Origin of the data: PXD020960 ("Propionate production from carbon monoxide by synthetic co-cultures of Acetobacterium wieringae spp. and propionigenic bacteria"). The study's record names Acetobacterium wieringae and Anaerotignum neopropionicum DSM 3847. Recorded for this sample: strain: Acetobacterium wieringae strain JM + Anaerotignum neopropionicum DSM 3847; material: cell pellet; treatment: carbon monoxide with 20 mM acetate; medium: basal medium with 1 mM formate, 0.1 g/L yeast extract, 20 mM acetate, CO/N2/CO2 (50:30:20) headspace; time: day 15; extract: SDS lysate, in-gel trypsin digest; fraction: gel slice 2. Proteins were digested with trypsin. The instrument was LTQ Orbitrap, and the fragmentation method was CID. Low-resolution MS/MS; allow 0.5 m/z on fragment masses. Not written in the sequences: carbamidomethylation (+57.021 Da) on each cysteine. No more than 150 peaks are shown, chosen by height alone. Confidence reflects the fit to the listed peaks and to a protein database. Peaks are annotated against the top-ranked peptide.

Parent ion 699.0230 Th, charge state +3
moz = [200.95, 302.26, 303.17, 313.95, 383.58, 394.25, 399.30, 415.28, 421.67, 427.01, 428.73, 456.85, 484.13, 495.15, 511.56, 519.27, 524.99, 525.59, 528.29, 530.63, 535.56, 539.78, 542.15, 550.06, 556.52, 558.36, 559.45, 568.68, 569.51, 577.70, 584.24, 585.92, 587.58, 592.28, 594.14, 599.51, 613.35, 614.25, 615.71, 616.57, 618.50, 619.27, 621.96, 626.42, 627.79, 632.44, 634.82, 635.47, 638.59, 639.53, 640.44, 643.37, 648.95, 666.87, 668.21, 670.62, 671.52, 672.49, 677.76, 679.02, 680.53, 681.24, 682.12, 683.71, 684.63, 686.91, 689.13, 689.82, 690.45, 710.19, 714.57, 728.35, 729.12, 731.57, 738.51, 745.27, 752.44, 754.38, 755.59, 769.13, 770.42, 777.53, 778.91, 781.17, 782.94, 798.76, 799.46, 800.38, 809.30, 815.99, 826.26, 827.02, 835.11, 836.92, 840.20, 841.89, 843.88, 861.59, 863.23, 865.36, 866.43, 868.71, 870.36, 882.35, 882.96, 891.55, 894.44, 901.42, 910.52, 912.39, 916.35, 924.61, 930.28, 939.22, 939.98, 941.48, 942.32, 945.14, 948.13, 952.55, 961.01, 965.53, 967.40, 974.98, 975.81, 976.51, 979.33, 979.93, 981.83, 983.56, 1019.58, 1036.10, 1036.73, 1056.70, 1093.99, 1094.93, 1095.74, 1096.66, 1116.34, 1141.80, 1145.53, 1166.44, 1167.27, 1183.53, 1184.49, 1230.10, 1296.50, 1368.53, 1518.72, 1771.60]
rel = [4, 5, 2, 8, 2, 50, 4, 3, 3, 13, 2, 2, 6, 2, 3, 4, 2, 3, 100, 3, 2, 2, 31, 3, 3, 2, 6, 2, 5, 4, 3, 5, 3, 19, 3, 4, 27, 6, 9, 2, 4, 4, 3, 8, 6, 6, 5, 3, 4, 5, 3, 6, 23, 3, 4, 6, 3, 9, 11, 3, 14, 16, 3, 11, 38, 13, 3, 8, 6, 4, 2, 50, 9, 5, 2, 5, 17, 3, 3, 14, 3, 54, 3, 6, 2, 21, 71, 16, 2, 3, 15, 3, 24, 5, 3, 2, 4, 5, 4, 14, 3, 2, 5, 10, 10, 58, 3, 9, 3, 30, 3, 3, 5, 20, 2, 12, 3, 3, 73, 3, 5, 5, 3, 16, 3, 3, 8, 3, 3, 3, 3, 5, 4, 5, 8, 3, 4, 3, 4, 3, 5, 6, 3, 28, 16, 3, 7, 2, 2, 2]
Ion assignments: 542.15 -> b5 | 592.28 -> b11^2 | 613.35 -> y5 | 614.25 -> y5+i | 615.71 -> y11^2 | 648.95 -> b12^2 | 672.49 -> y12^2 | 684.63 -> b13^2 | 728.35 -> y6 | 752.44 -> b7 | 777.53 -> y14^2 | 799.46 -> y7 | 800.38 -> y7+i | 826.26 -> y15-H2O^2 or y15-NH3^2 | 835.11 -> y15^2 or b16-H2O^2 | 865.36 -> b8 | 866.43 -> b8+i | 891.55 -> y16^2 | 894.44 -> y8-H2O | 901.42 -> b17^2 | 912.39 -> y8 | 939.22 -> y17-H2O^2 | 948.13 -> y17^2 | 974.98 -> b18^2 | 979.33 -> b9 | 1036.73 -> b10 | 1183.53 -> b11 | 1184.49 -> b11+i
Candidate: AEILDPIINGFIADGM[Oxidation]DFK (firm, 99%)
Modifications: oxidation on M16
Elemental formula: C95H147N21O30S
Calculated mass: 2094.0343 Da
Precursor mass error: +6.1 ppm
Matched intensity: 49%
Cleavages seen: 13 of 18
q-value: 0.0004
From protein: Phosphoribosylamine--glycine ligase (purD, A0ABY6HIW1)
Position in protein: 248-266
Observed mass: 2094.047 Da
Order not shown by the fragments: A1-E2, L4-D5, P6-I7, G15-D17